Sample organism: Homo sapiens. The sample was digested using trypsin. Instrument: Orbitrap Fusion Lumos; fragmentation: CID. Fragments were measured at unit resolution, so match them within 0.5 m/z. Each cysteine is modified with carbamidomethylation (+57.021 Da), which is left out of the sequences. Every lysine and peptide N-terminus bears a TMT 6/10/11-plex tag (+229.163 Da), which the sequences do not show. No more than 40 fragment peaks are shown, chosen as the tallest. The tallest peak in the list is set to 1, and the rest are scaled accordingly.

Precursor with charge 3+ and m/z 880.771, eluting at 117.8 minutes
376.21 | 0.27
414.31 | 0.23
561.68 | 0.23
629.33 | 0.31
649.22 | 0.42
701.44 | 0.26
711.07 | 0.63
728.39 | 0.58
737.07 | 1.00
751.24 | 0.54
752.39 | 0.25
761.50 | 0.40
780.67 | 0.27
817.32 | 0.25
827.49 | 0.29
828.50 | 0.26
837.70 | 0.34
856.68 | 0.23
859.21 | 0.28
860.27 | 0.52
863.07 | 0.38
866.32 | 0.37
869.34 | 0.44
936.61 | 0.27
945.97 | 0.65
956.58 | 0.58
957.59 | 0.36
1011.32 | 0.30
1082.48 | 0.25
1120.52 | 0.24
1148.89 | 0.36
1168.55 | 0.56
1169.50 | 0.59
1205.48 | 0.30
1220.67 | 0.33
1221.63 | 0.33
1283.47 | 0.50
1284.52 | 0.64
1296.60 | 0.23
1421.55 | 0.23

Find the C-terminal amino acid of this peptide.
R (arginine).

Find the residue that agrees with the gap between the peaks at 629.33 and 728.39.
Taking the difference yields 99.06, in agreement with valine (V), residue mass 99.07.

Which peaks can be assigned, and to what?
751.24	y6
376.21	y6 2+
866.32	y7 +D
1168.55	y10 +SNT
1283.47	y11 +D
711.07	y12 2+ +H
761.50	y13 2+ +T
629.33	b4
728.39	b5 +V
827.49	b6 +V
414.31	b6 2+
956.58	b7 +E
1220.67	b9 +YT
737.07	b11 2+ +HD
837.70	b13 2+ +SN
1011.32	b16 2+ +TDM
1148.89	b18 2+ +FQ
1205.48	b19 2+ +I
936.61	b15-H2O 2+
780.67	b12 2+ or y20 3+
752.39	y6 isotope
957.59	b7 isotope

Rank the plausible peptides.
AQTVVVEYTHDSNTDMFQIGR
ID confidence: near certain, 99%

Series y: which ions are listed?
y6, y7, y10, y11, y12 and y13.